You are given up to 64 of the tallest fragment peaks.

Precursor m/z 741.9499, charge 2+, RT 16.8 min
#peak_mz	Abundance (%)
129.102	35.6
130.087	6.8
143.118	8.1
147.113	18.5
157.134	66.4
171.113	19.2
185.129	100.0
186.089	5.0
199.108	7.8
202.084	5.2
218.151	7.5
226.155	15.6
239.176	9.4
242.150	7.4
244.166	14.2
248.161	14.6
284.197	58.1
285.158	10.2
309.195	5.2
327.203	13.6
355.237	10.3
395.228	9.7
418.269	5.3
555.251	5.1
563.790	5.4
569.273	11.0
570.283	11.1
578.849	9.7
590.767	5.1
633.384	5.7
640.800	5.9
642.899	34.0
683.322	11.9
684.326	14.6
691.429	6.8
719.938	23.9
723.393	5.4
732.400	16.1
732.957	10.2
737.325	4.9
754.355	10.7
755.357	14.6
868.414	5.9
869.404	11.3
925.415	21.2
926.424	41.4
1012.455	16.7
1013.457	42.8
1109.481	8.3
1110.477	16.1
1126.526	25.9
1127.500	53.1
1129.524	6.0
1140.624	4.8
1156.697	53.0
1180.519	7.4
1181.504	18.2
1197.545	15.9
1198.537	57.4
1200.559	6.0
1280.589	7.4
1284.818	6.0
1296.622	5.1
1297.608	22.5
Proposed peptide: TPKPAKESLISLAK
Posterior probability: 90%
Modifications: none | Monoisotopic mass: 1481.8817 Da | Explained intensity: 20% | Taxon: Methanococcus maripaludis | Precursor neutral mass: 1481.885 Da | Order not shown by the fragments: P4-I10, S11-L12
Ion assignments: y1-H2O 129.10, y1-NH3 130.09, y1 147.11, a2 171.11, b2 199.11, y2 218.15, b3-H2O 309.20, b3 327.20, y4 418.27, y11++ 578.85, b12++ 633.38, y12++ 642.90, y13++ 691.43, y11 1156.70

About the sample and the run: Species in the dataset: Nitratidesulfovibrio vulgaris str. Hildenborough and Methanococcus maripaludis S2. Experimental condition: treatment: monoculture; material: whole cells; medium: CCMA medium, anaerobic, 37 °C; time: stationary phase. The peptides result from digestion with trypsin. Fragmentation: HCD; instrument: Orbitrap Exploris 480.